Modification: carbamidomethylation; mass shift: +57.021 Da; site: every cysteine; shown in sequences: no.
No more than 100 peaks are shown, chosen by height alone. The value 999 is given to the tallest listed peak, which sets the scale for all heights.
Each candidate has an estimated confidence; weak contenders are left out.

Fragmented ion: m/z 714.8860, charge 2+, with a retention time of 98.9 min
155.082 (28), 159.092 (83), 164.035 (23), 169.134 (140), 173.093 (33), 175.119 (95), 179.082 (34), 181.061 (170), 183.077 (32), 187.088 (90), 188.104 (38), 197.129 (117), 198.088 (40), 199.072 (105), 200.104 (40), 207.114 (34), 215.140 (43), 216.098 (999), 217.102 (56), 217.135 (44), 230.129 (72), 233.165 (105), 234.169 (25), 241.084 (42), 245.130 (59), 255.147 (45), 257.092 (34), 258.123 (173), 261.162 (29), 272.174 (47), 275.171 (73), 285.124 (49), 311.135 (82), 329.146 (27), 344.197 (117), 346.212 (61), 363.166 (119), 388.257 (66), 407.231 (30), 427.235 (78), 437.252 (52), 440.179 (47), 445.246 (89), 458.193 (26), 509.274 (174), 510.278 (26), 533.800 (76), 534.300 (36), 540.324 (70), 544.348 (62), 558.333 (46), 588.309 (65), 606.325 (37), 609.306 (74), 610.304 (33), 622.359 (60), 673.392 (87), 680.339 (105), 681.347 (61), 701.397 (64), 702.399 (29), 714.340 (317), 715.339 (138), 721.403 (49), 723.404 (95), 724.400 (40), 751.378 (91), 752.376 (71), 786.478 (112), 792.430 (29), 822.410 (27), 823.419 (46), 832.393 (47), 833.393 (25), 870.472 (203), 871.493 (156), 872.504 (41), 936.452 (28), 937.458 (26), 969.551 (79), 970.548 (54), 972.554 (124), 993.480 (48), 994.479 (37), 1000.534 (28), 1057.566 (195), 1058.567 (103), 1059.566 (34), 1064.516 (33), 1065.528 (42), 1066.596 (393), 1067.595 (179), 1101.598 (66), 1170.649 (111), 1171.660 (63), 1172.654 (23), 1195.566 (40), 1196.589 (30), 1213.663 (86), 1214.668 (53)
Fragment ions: 188.104 = a2, 198.088 = b2-18, 199.072 = b2-17, 216.098 = b2, 217.102 = b2 isotope, 275.171 = y2, 344.197 = int(FPV), 346.212 = y3, 363.166 = b3, 445.246 = int(PVFT), 509.274 = y4, 510.278 = y4 isotope, 533.800 = y9^2, 534.300 = y9^2 isotope, 558.333 = int(PVFTI), 622.359 = y5, 723.404 = y6, 870.472 = y7, 969.551 = y8, 970.548 = y8 isotope, 1066.596 = y9, 1067.595 = y9 isotope, 1213.663 = y10, 1214.668 = y10 isotope
Candidates, best first:
1) SQFPVFTIYAQK (prob. 90%)
Chemical formula: C69H101N15O18 | Calculated monoisotopic mass: 1427.7449 Da | Intensity explained: 39% | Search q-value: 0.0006 | Protein's organism: Bombyx mori | Residues the ladder does not order: S1-Q2, Q11-K12
Another precursor seems to contribute: AWLGEGLLTASGPR (2+, m/z 714.39): 175.119 = y1, 258.123 = b2, 272.174 = y2, 588.309 = y6, 701.397 = y7, 1057.566 = y11, 1170.649 = y12

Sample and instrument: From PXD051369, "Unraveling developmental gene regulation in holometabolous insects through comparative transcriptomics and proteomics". The sample derives from Bombyx mori. Experimental condition: material: whole animal; time: pupa, day 3 post-pupation; stage: pupa. Proteins were subjected to digestion with trypsin. Instrument: Orbitrap Exploris 480; fragmentation: HCD.